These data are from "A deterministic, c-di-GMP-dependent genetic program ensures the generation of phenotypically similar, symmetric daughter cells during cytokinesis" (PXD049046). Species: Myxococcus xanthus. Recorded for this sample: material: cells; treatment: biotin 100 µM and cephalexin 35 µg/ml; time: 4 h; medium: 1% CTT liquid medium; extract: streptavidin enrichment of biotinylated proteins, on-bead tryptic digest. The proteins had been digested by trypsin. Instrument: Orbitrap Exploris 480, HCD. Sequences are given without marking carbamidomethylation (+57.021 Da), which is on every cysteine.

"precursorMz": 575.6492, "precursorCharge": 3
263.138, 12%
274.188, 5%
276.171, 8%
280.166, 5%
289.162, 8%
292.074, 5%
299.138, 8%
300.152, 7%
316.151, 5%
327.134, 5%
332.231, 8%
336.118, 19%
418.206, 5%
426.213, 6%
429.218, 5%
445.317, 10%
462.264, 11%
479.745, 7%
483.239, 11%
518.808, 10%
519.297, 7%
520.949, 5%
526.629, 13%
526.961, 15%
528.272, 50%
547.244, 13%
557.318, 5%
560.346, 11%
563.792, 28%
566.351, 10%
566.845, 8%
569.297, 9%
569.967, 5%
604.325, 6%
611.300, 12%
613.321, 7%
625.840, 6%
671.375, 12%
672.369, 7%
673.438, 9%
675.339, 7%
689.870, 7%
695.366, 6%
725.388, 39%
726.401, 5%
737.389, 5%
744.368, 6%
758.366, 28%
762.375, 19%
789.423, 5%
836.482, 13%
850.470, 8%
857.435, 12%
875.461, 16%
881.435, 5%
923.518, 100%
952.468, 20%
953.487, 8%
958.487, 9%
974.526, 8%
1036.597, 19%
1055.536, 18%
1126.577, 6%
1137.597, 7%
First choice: FKAQIYVLSKEEGGR [secure, 99%]
Modifications: none
Formula: C78H125N21O23
Theoretical neutral mass: 1723.9257 Da
Precursor error: +0.0 ppm
Bond coverage: 12 of 14
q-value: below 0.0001
Measured neutral mass: 1723.926 Da
Order not fixed by the main ion series: G13-R15
Labelled peaks: 276.171: b2; 289.162: y3; 418.206: y4; 526.629: y14+++; 526.961: y14+++ isotope; 547.244: y5; 569.297: y10++; 569.967: prec-NH3+++; 625.840: y11++; 675.339: y6; 689.870: y12++; 725.388: y13++; 744.368: y7-H2O; 762.375: y7; 789.423: y14++; 850.470: b7; 857.435: y8-H2O; 875.461: y8; 974.526: y9; 1137.597: y10
Likely interfering peptide: DGYYVAPTVFQGHNR/3 at m/z 575.28, with 336.118: b3; 483.239: y4; 611.300: y5; 758.366: y6; 958.487: y8; 1055.536: y9; 1126.577: y10